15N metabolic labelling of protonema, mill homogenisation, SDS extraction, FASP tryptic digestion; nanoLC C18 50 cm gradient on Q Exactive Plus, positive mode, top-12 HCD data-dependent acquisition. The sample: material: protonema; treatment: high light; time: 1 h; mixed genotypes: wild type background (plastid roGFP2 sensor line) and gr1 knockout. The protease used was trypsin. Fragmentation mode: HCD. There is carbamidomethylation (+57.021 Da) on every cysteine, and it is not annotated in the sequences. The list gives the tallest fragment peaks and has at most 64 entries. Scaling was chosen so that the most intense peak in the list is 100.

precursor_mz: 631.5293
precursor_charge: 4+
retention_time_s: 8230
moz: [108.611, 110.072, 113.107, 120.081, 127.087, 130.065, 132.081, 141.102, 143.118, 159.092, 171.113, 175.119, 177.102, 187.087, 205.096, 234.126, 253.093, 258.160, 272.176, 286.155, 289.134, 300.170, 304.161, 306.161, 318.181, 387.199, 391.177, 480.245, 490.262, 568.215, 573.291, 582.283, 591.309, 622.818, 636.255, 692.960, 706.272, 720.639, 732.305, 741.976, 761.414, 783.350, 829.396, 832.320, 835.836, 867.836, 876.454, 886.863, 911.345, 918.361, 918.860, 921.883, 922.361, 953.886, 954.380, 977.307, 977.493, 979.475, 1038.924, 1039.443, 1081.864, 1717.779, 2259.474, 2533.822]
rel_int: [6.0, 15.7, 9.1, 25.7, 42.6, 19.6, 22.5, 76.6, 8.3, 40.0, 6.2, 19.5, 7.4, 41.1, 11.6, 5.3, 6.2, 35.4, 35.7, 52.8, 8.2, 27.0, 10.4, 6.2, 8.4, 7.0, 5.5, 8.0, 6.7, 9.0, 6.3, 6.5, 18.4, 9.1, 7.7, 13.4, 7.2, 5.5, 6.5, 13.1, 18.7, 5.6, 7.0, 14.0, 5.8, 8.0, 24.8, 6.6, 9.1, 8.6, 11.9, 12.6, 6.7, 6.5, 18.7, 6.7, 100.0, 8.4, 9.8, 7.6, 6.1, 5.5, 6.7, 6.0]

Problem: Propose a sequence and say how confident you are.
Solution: IWFGIATAHDFESHDDM(+15.99)TEER - 99%

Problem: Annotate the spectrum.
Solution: 110.072 -> imm. H, 120.081 -> imm. F, 159.092 -> imm. W, 175.119 -> y1, 272.176 -> a2, 286.155 -> y2-H2O, 300.170 -> b2, 304.161 -> y2, 318.181 -> int FGI, 391.177 -> int WFG, 490.262 -> b9-H2O++, 568.215 -> y9++, 636.255 -> y16+++, 692.960 -> y18+++, 706.272 -> y11++, 741.976 -> y19+++, 832.320 -> y13++, 835.836 -> y14-CH4SO++, 867.836 -> y14++, 911.345 -> y7, 918.361 -> y15++, 918.860 -> y15++ isotope, 921.883 -> y16-CH4SO++, 953.886 -> y16++, 1038.924 -> y18++

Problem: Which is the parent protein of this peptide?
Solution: Photosystem I P700 chlorophyll a apoprotein A2 (psaB, Q8MFA2), residues 21 to 41.